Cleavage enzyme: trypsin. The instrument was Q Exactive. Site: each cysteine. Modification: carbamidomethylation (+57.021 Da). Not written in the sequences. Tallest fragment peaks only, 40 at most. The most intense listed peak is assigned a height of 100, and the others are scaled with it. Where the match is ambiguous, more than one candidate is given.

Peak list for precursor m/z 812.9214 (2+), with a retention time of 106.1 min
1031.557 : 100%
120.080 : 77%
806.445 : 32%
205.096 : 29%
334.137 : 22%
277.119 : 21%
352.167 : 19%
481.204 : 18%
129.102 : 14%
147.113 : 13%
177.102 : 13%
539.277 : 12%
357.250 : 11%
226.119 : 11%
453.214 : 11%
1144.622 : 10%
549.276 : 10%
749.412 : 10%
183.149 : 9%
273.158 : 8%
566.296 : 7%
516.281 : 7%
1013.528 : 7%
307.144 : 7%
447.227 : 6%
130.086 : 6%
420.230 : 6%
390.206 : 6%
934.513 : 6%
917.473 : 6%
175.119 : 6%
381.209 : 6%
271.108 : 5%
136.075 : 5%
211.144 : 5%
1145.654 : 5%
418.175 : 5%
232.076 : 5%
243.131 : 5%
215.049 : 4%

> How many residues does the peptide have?
Number of residues: 15.

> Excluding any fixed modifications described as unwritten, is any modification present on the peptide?
No, none to report.

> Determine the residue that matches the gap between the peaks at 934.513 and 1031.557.
The gap equals 97.044 and corresponds to proline (P), which has a residue mass of 97.053.

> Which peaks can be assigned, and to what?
[(147.113, "y1+"), (381.209, "y3+"), (539.277, "y5+"), (749.412, "y7+"), (806.445, "y8+"), (934.513, "y9+"), (1031.557, "y10+"), (516.281, "y10++"), (1144.622, "y11+"), (205.096, "b2+"), (352.167, "b3+"), (481.204, "b4+"), (129.102, "y1-H2O+"), (130.086, "y1-NH3+"), (917.473, "y9-NH3+"), (1013.528, "y10-H2O+"), (177.102, "a2+"), (453.214, "a4+"), (183.149, "internal-LP-CO"), (211.144, "internal-LP"), (226.119, "internal-PQ"), (243.131, "internal-EL"), (277.119, "internal-FE"), (334.137, "internal-GFE"), (120.080, "imm F")]

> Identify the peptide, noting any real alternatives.
FGFELPQGPLGTSFK - confident

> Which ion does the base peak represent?
The signal at m/z 1031.557 corresponds to y10+, namely the last 10 residues (PQGPLGTSFK), charge 1+.

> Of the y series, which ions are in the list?
y1, y3, y5, y7, y8, y9, y10 and y11.